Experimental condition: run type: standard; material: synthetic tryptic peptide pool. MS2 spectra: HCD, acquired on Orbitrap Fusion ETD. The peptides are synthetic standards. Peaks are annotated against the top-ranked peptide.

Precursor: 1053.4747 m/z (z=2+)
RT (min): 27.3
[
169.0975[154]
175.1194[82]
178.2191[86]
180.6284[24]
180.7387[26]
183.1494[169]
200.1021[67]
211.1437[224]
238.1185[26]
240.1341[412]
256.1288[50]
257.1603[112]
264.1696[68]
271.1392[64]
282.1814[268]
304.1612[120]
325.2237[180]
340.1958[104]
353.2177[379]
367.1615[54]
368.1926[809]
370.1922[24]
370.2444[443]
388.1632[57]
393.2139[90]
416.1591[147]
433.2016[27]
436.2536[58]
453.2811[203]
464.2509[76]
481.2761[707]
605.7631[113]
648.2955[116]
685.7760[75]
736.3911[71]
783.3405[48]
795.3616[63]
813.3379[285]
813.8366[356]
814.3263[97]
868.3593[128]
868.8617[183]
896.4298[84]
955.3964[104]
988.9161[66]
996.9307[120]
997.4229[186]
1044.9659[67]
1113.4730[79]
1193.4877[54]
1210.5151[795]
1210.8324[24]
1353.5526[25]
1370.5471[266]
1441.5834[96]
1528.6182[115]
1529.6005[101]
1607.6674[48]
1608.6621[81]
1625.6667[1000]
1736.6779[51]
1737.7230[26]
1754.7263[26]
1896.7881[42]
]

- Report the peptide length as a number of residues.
  It has 19 residues.

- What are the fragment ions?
  y1 +R at 175.1194 | y2 +E at 304.1612 | y3 +E at 433.2016 | y5 +SQ at 648.2955 | y6 +F at 795.3616 | y7 +C[Carbamidomethyl] at 955.3964 | y9 +GT at 1113.4730 | y10 +P at 1210.5151 | y10^2+ at 605.7631 | y11 +C[Carbamidomethyl] at 1370.5471 | y11^2+ at 685.7760 | y12 +A at 1441.5834 | y13 +S at 1528.6182 | y14 +P at 1625.6667 | y14^2+ at 813.3379 | y18^2+ at 996.9307 | b2 +LP at 211.1437 | b3 +A at 282.1814 | b4 +A at 353.2177 | b5 +Q at 481.2761 | b8 +PSA at 736.3911 | b9 +C[Carbamidomethyl] at 896.4298 | y10-NH3 at 1193.4877 | y14-H2O at 1607.6674 | y15-H2O^2+ at 868.3593 | y15-NH3^2+ at 868.8617 | b3-H2O at 264.1696 | b5-NH3 at 464.2509 | a2 at 183.1494 | a4 at 325.2237 | a5 at 453.2811 | p-NH3^2+ at 1044.9659 | int. PA at 169.0975 | int. AQ at 200.1021 | int. PSA-H2O at 238.1185 | int. PAA at 240.1341 | int. PSA at 256.1288 | int. AAQ at 271.1392 | int. PAAQ at 368.1926 | int. PSAC[Carbamidomethyl] at 416.1591 | y14^2+ iso1 at 813.8366 | y14^2+ iso2 at 814.3263 | y18^2+ iso1 at 997.4229 | y13 iso1 at 1529.6005 | y14-H2O iso1 at 1608.6621

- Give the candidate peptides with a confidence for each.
  LPAAQPSAC[Carbamidomethyl]PGTC[Carbamidomethyl]FSQEER (near certain, 99%)

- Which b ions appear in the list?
  b2, b3, b4, b5, b8 and b9.